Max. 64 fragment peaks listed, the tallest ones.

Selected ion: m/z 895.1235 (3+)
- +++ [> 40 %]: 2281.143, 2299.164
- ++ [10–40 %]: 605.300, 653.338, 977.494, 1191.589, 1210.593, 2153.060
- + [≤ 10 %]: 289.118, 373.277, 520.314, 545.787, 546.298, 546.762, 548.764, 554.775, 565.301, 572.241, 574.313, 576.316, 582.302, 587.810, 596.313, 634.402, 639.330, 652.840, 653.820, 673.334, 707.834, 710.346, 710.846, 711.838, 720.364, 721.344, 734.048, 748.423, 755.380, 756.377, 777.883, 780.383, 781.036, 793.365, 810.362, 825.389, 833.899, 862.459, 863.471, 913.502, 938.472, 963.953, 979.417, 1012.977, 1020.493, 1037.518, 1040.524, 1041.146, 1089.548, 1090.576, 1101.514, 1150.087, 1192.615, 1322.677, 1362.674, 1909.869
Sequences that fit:
- NAAKIITHPNFNGNTLDNDIM(+15.99)LIK	90%
PTMs: oxidation on M21
Error: -11.6 ppm
Intensity explained: 53%
Protein: Trypsin (P00761)
Protein positions: 74-97
Neutral mass: 2682.349 Da
Assigned peaks: y3 (373.277), y4 (520.314), y9^2+ (545.787), y10-NH3^2+ (587.810), y10^2+ (596.313), b12-NH3^2+ (652.840), y11^2+ (653.338), y12-NH3^2+ (673.334), y6 (748.423), y7 (862.459), y8 (977.494), y9 (1090.576), y20^2+ (1150.087), y12 (1362.674), y20-H2O (2281.143), y20 (2299.164)

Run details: The proteins underwent trypsin digestion. Setup: timsTOF Pro, CID.